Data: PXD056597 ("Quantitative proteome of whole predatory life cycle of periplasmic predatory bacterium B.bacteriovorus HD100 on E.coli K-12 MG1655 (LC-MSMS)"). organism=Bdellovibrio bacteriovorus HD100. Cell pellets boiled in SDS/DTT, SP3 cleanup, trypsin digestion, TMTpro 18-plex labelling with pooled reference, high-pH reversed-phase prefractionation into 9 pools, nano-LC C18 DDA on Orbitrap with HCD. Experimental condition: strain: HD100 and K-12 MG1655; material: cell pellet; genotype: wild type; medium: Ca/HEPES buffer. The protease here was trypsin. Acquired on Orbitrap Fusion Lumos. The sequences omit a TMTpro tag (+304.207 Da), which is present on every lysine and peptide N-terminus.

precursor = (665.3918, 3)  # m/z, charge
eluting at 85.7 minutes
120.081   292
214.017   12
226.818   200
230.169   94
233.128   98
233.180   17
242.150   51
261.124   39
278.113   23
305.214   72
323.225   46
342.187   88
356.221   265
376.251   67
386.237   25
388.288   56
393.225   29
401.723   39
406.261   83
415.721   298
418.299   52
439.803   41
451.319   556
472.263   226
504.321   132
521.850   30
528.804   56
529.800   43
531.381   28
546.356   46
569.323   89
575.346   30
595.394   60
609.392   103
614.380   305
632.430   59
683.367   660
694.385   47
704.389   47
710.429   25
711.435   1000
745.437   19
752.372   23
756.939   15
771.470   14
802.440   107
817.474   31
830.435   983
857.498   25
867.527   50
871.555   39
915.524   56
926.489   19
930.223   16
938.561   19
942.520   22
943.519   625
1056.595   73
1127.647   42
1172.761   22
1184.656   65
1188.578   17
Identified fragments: {"y1": 451.32, "y2": 614.38, "y3": 711.44, "y3(2+)": 356.22, "y5": 867.53, "y6": 938.56, "b1": 406.26, "b2": 569.32, "b3": 683.37, "b4": 830.44, "b5": 943.52, "b6": 1056.60, "b7": 1127.65, "b8": 1184.66, "b5-17": 926.49, "a4": 802.44, "a5": 915.52, "internal PY-28": 233.13, "internal IAG": 242.15, "internal PY": 261.12, "internal YN": 278.11, "F immonium": 120.08, "tag ion": 305.21}
Proposed peptide: TYNFLIAGVPYK
P(correct): 0.99
Could also be: -
Modifications: only the fixed ones; Formula: C84[13C]14H150N16[15N]4O23; Mass error: +0.1 ppm; Matched intensity: 71%; Protein's organism: Bdellovibrio bacteriovorus; Stretches of unproven order: none